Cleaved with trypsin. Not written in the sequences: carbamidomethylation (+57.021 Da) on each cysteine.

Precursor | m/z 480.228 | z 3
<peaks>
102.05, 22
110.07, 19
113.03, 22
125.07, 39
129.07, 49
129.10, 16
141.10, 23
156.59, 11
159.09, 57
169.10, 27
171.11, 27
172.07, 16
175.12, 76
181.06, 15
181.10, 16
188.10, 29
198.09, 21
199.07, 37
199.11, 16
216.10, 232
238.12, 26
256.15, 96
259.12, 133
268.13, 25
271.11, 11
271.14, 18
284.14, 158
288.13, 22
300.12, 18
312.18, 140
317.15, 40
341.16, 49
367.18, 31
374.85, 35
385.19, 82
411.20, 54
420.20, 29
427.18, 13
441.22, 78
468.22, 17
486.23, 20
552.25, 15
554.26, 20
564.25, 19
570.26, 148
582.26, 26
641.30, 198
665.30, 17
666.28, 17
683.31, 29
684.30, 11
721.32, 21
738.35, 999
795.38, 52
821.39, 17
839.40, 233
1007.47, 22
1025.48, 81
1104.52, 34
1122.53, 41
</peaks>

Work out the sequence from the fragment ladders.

The precursor, m/z 480.228 with charge state 3+, has neutral mass 1437.662 Da.

y ions in order from the C-terminus, measured from water plus a proton (19.018):
y1 175.12: +156.10 = R
y2 312.18: +137.06 = H
y3 441.22: +129.04 = E
y4 570.26: +129.04 = E
y5 641.30: +71.04 = A
y6 738.35: +97.05 = P
y7 839.40: +101.05 = T
y8 1025.48: +186.08 = W
y9 1122.53: +97.05 = P
From the final y ion to the whole peptide (MH+): 316.14 = a gap consistent with C(+57.02) + R

b-ion ladder, read starting at the N-terminus, from a single proton (1.007):
b2 216.10: +215.09 = a gap consistent with N + T, or Q + S
b3 317.15: +101.05 = T

Combined: [215.09]TPWTPAEEHR. These steps give only the mass of each gap.

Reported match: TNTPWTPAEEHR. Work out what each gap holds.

TN accounts for the 215.09 gap (calc. 215.091).
Peptide mass: 1437.664 Da (calculated).

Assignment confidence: 99%
Matched peaks: imm E at 102.05 | imm H at 110.07 | int PA-CO at 141.10 | y2^2+ at 156.59 | imm W at 159.09 | int PA at 169.10 | int TP-CO at 171.11 | y1 at 175.12 | int TP-H2O at 181.10 | a2 at 188.10 | b2-H2O at 198.09 | b2-NH3 at 199.07 | int TP at 199.11 | b2 at 216.10 | int PW-CO at 256.15 | int PW at 284.14 | int WT at 288.13 | b3-NH3 at 300.12 | y2 at 312.18 | b3 at 317.15 | int TPW-H2O at 367.18 | y9^3+ at 374.85 | int TPW at 385.19 | y7-H2O^2+ at 411.20 | y7^2+ at 420.20 | int PAEE at 427.18 | y3 at 441.22 | int TPWT at 486.23 | y4-H2O at 552.25 | int PAEEH at 564.25 | y4 at 570.26 | b5-H2O at 582.26 | y5 at 641.30 | b6-H2O at 683.31 | b6-NH3 at 684.30 | y6-NH3 at 721.32 | y6 at 738.35 | y7-H2O at 821.39 | y7 at 839.40 | y8-H2O at 1007.47 | y8 at 1025.48 | y9-H2O at 1104.52 | y9 at 1122.53